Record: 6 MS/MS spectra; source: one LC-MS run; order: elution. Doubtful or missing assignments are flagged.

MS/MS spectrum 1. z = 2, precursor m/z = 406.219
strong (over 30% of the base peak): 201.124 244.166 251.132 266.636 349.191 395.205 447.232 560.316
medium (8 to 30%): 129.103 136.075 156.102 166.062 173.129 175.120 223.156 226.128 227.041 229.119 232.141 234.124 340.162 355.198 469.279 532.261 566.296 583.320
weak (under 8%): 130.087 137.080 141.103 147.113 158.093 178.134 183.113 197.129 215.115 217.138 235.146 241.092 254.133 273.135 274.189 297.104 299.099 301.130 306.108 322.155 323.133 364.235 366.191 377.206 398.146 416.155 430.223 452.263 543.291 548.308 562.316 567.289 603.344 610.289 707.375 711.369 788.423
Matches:
* DINPQPK (low, 60%)
* none of these (low, 40%)
Explained peaks: 201.124 a2, 244.166 y2, 583.320 y5, 469.279 y4, 340.162 NPQ internal, 129.103 y1-H2O, 566.296 y5-NH3, 229.119 b2, 355.198 y3-NH3, 147.113 y1, 130.087 y1-NH3, 235.146 y4++

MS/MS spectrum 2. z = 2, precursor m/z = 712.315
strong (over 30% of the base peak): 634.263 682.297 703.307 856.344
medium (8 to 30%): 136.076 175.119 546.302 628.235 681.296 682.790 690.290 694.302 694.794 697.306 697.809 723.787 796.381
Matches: no peptide assigned

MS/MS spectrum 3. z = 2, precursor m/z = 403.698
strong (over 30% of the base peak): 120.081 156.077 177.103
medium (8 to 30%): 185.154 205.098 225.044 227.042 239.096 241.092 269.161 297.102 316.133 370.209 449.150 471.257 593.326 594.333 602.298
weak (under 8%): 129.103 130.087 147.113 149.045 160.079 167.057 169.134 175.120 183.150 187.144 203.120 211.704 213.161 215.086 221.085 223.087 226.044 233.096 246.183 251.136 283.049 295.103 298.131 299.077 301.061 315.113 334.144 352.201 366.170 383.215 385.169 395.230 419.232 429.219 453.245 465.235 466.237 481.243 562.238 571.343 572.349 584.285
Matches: not identified

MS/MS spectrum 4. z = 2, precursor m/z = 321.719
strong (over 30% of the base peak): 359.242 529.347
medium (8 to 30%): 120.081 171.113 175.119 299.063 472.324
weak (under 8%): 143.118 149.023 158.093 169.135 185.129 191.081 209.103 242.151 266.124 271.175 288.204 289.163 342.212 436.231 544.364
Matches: unidentified

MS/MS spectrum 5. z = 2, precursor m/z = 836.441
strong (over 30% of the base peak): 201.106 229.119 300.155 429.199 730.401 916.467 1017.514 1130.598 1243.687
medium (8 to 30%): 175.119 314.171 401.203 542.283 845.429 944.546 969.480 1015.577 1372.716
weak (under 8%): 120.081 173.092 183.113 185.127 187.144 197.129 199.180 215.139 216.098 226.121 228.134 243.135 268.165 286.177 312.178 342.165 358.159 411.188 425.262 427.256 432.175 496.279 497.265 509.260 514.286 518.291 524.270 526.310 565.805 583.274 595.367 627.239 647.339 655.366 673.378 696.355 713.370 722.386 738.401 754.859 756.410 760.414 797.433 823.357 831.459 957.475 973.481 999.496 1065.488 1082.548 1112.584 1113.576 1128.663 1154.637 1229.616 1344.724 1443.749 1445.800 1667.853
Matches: no reliable match
Part of the spectrum fits: INTTDIALAIENASVK, 2+, precursor 836.96. Ions: 228.134 b2, 518.291 y5, 647.339 y6, 831.459 y8, 944.546 y9, 1015.577 y10, 1128.663 y11, 1243.687 y12

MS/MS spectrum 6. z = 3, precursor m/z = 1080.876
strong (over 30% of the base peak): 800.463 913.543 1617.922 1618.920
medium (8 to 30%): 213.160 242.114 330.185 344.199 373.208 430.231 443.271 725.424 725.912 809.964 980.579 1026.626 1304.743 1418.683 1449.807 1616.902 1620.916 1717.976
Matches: no confident match

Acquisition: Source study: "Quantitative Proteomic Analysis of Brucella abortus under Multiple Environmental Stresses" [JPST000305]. Derived from Brucella abortus. Conditions of this sample: strain: 104-M; material: cells. The protease used was trypsin. MS instrument: Q Exactive.